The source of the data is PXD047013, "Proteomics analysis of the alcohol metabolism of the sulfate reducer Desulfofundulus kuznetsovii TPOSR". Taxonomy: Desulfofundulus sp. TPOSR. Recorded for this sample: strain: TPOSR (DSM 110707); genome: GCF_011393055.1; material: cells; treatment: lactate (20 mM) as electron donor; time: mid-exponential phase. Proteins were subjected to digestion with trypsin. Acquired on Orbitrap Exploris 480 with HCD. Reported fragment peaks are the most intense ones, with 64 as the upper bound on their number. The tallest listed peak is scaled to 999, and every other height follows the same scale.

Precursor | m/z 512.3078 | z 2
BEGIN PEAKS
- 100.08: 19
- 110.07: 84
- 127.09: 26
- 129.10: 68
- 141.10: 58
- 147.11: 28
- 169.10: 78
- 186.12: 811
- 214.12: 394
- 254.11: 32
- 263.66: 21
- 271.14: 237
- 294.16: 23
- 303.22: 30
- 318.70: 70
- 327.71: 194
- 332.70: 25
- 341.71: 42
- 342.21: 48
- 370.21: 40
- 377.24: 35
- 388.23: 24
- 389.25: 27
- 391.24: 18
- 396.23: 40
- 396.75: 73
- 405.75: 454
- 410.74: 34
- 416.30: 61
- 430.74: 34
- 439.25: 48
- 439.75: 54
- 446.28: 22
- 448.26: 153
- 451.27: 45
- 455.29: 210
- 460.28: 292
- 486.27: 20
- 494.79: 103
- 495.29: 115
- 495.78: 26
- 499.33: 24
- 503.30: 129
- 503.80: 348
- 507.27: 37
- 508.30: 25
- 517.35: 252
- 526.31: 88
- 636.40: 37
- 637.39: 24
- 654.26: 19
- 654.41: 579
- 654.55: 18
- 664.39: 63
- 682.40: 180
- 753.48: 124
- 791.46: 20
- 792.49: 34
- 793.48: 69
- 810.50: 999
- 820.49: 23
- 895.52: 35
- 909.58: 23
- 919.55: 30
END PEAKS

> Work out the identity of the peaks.
  810.50 y7
  186.12 a2
  654.41 y5
  405.75 y7 2+
  214.12 b2
  503.80 parent-NH3 2+
  517.35 y4
  271.14 b3
  455.29 y8 2+
  327.71 y5 2+
  503.30 parent-H2O 2+
  753.48 y6
  110.07 imm(H)
  396.75 y7-H2O 2+
  318.70 y5-H2O 2+
  793.48 y7-NH3
  129.10 y1-H2O
  416.30 y3
  439.25 b8 2+
  342.21 a4
  451.27 internal VHTL
  370.21 b4
  507.27 b5
  636.40 y5-H2O
  377.24 y6 2+
  792.49 y7-H2O
  430.74 b8-NH3 2+
  254.11 b3-NH3
  303.22 y2
  147.11 y1
  499.33 y4-H2O
  637.39 y5-NH3
  294.16 internal GVH
  446.28 y8-H2O 2+

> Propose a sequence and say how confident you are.
NVGVHTLRK (99%)

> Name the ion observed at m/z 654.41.
The peak at m/z 654.41 is the ion y5, which here means the last 5 residues (HTLRK), charge 1+.

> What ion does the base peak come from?
Assignment for m/z 810.50: y7, i.e. the last 7 residues (GVHTLRK), charge 1+.

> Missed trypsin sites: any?
The chain stayed uncut after R8, which makes 1.

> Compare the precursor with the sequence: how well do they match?
Calc. m/z 512.3065, error +2.5 ppm.